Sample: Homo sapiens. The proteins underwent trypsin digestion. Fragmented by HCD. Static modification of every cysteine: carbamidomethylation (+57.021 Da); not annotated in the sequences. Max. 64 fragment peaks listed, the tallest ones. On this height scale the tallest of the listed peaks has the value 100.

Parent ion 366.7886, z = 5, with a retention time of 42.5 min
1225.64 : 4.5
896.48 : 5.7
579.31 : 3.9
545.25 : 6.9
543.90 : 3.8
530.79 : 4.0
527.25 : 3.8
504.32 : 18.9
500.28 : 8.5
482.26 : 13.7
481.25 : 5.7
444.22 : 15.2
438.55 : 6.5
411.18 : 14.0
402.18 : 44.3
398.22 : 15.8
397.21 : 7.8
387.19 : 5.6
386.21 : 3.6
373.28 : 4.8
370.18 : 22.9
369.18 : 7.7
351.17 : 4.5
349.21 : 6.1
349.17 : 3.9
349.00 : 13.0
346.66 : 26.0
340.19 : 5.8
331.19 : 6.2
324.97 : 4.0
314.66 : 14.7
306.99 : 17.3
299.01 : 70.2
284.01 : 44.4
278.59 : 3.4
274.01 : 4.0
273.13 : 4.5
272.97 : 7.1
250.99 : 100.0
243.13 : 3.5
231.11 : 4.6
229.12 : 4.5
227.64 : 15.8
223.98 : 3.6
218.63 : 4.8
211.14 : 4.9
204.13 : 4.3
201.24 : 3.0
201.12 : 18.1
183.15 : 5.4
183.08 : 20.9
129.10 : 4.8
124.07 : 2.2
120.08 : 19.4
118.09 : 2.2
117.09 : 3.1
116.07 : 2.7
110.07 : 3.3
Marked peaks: y2 = 204.13; y4 = 398.22; y5 = 545.25; y5^2 = 273.13; y6^2 = 346.66; y7^2 = 411.18; y12^3 = 444.22; b3 = 387.19; b4 = 500.28; b8 = 896.48; y1-H2O = 129.10; y5-CH4SO = 481.25; y6-CH4SO^2 = 314.66; y7-H2O^2 = 402.18; b3-H2O = 369.18; b4-H2O = 482.26; b5-H2O = 579.31; internal EIP = 340.19; internal PIEG = 397.21; Imm-H = 110.07; Imm-F = 120.08
Candidate: EKEIPIEGLEFM[Oxidation]GHGK
How sure: confident
PTMs: oxidation on M12; Formula: C81H128N20O26S; Mass error: +2.0 ppm; Matched intensity: 34%; Protein's organism: Homo sapiens; Stretches of unproven order: E1-E3, P5-G8, G13-H14, G15-K16